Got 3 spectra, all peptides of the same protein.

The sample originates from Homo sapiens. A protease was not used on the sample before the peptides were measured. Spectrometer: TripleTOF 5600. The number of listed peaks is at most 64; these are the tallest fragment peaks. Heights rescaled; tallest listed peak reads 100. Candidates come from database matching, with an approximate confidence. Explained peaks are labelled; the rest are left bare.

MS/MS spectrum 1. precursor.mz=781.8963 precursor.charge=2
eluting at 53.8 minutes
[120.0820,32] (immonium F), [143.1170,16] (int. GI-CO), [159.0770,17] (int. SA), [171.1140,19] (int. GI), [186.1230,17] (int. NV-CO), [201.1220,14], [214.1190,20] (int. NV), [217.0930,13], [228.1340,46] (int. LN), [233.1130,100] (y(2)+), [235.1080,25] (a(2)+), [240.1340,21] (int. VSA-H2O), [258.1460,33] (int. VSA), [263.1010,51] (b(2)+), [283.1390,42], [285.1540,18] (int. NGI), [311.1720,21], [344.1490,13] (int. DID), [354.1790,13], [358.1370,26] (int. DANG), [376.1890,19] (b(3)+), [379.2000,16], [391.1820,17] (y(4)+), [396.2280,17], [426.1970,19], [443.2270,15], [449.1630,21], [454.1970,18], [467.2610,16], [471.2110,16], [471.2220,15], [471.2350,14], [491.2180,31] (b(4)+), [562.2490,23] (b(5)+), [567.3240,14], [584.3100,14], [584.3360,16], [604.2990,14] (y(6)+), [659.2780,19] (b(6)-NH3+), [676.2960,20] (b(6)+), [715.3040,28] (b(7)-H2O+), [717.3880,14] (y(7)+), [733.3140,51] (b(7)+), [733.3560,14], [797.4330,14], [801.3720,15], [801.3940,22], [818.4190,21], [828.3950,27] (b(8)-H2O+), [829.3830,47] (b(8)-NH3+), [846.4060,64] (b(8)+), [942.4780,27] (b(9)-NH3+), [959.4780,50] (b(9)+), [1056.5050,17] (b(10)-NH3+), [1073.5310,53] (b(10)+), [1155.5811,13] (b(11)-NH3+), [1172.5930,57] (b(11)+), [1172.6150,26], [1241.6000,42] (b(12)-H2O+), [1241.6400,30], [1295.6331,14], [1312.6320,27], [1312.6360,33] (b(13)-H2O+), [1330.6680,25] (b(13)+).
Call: FDIDANGILNVSAVD
How sure: 0.99
Next best: none found

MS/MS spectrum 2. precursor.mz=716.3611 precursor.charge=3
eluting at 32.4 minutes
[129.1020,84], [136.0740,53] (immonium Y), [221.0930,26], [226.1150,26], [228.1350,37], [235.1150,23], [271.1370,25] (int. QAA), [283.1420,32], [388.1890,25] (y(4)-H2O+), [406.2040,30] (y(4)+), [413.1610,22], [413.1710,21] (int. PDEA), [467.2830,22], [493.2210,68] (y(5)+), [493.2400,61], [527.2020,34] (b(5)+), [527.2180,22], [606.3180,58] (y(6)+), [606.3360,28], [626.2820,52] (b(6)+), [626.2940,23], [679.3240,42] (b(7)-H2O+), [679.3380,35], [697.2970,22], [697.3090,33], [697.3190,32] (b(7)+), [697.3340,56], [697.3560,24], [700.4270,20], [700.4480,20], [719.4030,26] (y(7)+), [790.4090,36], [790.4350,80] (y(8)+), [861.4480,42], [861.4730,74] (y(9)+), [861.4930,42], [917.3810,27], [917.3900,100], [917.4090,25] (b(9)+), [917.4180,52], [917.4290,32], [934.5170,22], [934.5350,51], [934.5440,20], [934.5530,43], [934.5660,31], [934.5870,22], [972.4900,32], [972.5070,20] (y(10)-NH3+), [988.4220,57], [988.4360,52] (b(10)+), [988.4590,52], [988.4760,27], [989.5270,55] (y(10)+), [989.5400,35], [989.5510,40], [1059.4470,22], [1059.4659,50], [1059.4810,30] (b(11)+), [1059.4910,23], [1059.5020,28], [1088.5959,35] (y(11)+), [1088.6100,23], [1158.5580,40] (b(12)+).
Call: NPDEAVAYGAAVQAAILSGDKS
How sure: 0.99
Next best: none found

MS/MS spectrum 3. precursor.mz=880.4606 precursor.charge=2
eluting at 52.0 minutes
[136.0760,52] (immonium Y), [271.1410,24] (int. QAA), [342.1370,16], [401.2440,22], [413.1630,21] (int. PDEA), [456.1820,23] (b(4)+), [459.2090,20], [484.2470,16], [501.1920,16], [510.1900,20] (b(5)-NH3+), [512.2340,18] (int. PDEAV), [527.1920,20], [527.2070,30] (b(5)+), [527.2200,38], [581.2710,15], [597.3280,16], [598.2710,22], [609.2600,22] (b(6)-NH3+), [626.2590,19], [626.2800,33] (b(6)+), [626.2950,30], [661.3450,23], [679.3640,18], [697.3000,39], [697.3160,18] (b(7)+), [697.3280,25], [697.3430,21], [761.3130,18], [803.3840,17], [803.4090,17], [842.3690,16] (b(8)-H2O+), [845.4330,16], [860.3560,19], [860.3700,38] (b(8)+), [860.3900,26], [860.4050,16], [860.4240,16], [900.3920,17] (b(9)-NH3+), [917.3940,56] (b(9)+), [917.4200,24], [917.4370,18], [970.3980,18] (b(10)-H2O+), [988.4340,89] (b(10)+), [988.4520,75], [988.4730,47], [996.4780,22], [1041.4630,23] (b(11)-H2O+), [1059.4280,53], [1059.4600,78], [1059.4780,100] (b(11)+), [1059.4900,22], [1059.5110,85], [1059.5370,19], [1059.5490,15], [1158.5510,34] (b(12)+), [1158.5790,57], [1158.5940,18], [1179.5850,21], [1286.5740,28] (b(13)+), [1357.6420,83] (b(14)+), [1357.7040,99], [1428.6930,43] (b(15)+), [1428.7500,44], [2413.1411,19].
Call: NPDEAVAYGAAVQAAILS
How sure: 0.99
Next best: none found

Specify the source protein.
Heat shock cognate 71 kDa protein (HSPA8, P11142).

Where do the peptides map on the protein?
NPDEAVAYGAAVQAAILS (364-381), NPDEAVAYGAAVQAAILSGDKS (364-385), FDIDANGILNVSAVD (478-492).

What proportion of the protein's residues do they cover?
They cover 6% of the protein, 37 of its 646 residues.